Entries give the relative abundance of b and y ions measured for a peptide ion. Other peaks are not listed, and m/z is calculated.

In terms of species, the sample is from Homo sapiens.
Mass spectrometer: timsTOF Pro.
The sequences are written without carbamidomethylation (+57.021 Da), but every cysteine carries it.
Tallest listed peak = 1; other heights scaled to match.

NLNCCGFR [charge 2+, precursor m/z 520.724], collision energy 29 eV
[
228.134: 0.297 = b2
322.187: 0.218 = y2
342.177: 0.158 = b3
379.209: 0.119 = y3
539.240: 0.453 = y4
699.270: 0.438 = y5
813.313: 1.000 = y6
926.397: 0.183 = y7
]

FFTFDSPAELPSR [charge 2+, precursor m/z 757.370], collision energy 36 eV
[
262.151: 0.982 = y2
359.204: 0.571 = y3
396.192: 0.554 = b3
472.288: 0.241 = y4
601.330: 0.768 = y5
658.287: 0.464 = b5
672.367: 0.348 = y6
769.420: 0.714 = y7
856.452: 1.000 = y8
971.479: 0.303 = y9
1042.452: 0.357 = b9
1118.548: 0.688 = y10
1155.536: 0.473 = b10
1219.595: 0.581 = y11
]

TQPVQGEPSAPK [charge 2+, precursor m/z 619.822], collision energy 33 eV
[
244.166: 1.000 = y2
426.235: 0.793 = b4
499.287: 0.770 = y5
685.352: 0.644 = y7
813.410: 0.460 = y8
912.479: 0.419 = y9
1009.531: 0.391 = y10
]

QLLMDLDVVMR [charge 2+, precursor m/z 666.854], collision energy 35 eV
[
306.159: 0.302 = y2
355.234: 0.547 = b3
504.296: 1.000 = y4
619.323: 0.708 = y5
732.407: 0.755 = y6
829.412: 0.953 = b7
847.434: 0.868 = y7
978.475: 0.604 = y8
1091.559: 0.962 = y9
]